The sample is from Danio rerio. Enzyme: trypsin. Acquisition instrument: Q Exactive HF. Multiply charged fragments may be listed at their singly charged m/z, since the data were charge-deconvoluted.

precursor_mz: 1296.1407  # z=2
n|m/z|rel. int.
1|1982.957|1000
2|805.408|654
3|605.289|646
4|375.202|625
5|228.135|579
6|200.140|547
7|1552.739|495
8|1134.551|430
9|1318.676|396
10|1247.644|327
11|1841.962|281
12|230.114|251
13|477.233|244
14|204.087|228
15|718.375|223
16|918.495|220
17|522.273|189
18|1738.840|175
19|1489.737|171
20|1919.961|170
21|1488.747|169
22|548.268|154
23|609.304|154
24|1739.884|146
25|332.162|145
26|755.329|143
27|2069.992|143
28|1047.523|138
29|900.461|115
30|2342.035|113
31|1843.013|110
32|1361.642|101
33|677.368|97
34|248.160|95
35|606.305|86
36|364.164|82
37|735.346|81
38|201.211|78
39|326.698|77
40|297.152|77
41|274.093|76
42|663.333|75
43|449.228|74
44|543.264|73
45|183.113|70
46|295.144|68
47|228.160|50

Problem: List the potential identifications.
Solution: NIFFSPFSVSM(ox)ALSELSLGAGGDTK
Est. probability: 99%

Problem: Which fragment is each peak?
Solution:
1982.96  y20
805.41  y9
605.29  y7
375.20  b3
228.14  b2
200.14  a2
1552.74  y16
1134.55  y12
1318.68  y14
1247.64  y13
477.23  y5
718.38  y8
918.50  y10
522.27  b4
1738.84  y18
1488.75  y16-CH4SO
548.27  y6
609.30  b5
332.16  internal FSP
2069.99  y21
1047.52  y11
900.46  y10-H2O
248.16  y2
295.14  internal FF